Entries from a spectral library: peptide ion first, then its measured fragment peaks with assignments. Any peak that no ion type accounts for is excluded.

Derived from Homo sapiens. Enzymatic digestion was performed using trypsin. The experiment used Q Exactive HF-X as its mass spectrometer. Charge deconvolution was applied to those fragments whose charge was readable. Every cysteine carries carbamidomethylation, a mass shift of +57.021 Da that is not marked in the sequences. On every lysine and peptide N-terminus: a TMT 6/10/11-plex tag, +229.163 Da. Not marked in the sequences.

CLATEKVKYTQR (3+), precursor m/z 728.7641
112.087	16	immonium R-NH3
175.120	112	y1
230.171	185	cleaved tag
362.207	29	a1
390.202	51	b1
503.287	21	b2
567.290	15	y4
574.324	19	b3
1380.879	25	y7
1610.965	15	y9
1682.006	26	y10
1795.088	39	y11
2184.285	999	p
Match probability: 99%

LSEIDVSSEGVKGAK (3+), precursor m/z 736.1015
230.171	452	cleaved tag
315.260	76	a1
343.255	109	b1
376.277	80	y1
430.287	36	b2
504.335	112	y3
531.335	28	a3
559.330	110	b3
672.415	42	b4
787.442	190	b5
861.595	44	y4
886.511	36	b6
1017.684	162	y6
1146.726	27	y7
1189.616	24	b9
1233.759	54	y8
1320.790	83	y9
1419.859	122	y10
1534.889	54	y11
1647.973	41	y12
1702.969	36	b12
1864.048	74	y14
2206.294	999	p
Match probability: 99%